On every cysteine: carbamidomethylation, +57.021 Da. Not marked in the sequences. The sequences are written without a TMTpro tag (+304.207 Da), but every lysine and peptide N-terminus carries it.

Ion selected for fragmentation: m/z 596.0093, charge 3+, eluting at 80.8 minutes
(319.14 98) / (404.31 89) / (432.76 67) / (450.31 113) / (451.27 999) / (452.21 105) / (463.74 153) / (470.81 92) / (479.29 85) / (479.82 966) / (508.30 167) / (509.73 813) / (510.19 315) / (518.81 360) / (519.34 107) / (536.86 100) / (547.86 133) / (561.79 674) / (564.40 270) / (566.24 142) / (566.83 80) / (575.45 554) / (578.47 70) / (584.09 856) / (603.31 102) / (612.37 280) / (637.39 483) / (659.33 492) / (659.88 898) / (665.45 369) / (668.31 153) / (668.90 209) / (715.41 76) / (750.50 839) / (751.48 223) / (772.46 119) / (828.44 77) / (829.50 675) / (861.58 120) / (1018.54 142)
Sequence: GFQLPGSGTWK
Conf.: 0.99
Modifications: only the fixed ones
Theoretical neutral mass: 1785.0070 Da
Precursor mass error: -0.5 ppm
Share of listed intensity explained: 41%
Bonds covered: 2 of 10
Source protein: Putative glutamate binding protein (KY5_6690, A0A291QJH0)
Residues: 53-63
Organism: Streptomyces formicae
Precursor neutral mass: 1785.006 Da
Order not shown by the fragments: G1-L4, P5-W10
Fragment matches: [(451.27, "y1 +K"), (518.81, "y7²⁺"), (750.50, "b4"), (668.31, "b10²⁺"), (432.76, "y5-H2O²⁺"), (1018.54, "y7-H2O"), (829.50, "b5-H2O"), (659.33, "b10-H2O²⁺"), (319.14, "y2²⁺ or b3²⁺"), (575.45, "b9²⁺ or y8²⁺"), (637.39, "y2 or b3"), (452.21, "y1 isotope"), (751.48, "b4 isotope")]

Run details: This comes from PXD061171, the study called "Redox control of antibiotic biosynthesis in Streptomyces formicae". Material from Streptomyces formicae was analysed. Peptides were generated by digestion with trypsin. Instrument: Orbitrap Eclipse (fragmentation by CID). The fragment scans are low resolution (about ±0.5 m/z).